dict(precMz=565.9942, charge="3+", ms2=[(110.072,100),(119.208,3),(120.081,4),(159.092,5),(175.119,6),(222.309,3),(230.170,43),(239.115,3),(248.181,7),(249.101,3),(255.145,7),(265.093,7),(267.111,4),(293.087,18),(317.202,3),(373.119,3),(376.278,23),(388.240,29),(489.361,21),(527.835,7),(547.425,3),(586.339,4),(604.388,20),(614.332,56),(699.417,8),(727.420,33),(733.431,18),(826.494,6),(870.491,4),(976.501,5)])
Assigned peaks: y1 +K[TMT6plex] 376.278 | y2 +L 489.361 | y3 +D 604.388 | y4 +E 733.431 | y5 +H 870.491 | b1 +[TMT6plex]-S 317.202 | b2 +A 388.240 | b4 +PE 614.332 | b5 +I 727.420 | b6 +V 826.494 | a4 586.339 | internal-HE-CO 239.115 | internal-HE-H2O 249.101 | internal-HE 267.111 | H immonium 110.072 | cleaved tag 230.170
Proposed sequence: [TMT6plex]-SAPEIVHEDLK[TMT6plex] [99%]
Calculated mass: 1694.9609 Da | Share of listed intensity explained: 81% | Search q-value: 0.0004 | Species: Homo sapiens | Residues whose order the peaks leave open: P3-E4

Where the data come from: The sample is from Homo sapiens. Sample conditions: material: lysate mix of HEK293, K-562, HepG2 cells and placenta; method: kinobeads pull-down, TMT labelled. Proteins were digested with trypsin.